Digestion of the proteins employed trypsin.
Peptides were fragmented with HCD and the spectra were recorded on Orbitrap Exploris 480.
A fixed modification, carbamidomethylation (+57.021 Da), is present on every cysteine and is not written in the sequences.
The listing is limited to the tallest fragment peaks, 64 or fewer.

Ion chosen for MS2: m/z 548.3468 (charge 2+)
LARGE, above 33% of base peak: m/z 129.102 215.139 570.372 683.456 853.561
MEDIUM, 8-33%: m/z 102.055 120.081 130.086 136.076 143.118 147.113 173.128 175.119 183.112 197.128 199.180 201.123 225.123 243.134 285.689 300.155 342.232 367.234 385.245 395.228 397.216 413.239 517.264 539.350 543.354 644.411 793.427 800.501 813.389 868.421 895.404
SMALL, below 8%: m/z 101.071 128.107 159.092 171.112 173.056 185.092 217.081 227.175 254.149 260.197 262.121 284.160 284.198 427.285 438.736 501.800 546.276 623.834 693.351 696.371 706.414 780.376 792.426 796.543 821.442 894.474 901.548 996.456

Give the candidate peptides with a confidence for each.
ELGILPAVKR
Estimated probability: 99%
Alternatives: none found

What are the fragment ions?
[(175.119, "y1"), (570.372, "y5"), (285.689, "y5^2"), (683.456, "y6"), (342.232, "y6^2"), (796.543, "y7"), (853.561, "y8"), (427.285, "y8^2"), (243.134, "b2"), (300.155, "b3"), (413.239, "b4"), (225.123, "b2-18"), (395.228, "b4-18"), (102.055, "a1"), (215.139, "a2"), (385.245, "a4"), (143.118, "int LG-28"), (171.112, "int LG"), (199.180, "int IL-28"), (227.175, "int IL"), (284.198, "int LGI")]

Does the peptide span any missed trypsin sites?
After K9; 1 in total.